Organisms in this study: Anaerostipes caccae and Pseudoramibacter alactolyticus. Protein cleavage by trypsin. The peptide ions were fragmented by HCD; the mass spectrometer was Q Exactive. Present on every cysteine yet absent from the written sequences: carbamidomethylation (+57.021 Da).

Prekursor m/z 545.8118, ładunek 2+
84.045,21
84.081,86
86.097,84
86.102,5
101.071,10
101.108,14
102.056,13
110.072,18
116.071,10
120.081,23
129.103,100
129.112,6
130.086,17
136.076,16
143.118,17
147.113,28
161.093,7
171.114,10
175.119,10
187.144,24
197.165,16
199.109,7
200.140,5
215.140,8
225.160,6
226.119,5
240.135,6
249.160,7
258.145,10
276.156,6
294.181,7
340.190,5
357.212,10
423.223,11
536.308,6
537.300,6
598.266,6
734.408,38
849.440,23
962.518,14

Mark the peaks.
- y1, 147.113
- y2, 276.156
- y3, 423.223
- y4, 536.308
- y6, 734.408
- y7, 849.440
- y8, 962.518
- b3, 357.212
- y1-18, 129.103
- y1-17, 130.086
- y2-18, 258.145
- b2-17, 225.160
- b3-17, 340.190
- a1, 101.108
- p-17(2+), 537.300
- int(PT-28), 171.114
- int(TL-28), 187.144
- int(PT), 199.109
- int(TL), 215.140
- immonium E-18, 84.045
- immonium K-17, 84.081
- immonium L/I, 86.097
- immonium E, 102.056
- immonium F, 120.081

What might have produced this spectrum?
KIDPTLFEK
Assignment confidence: 99%
Next best: n/a

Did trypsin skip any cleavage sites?
1 (after K1).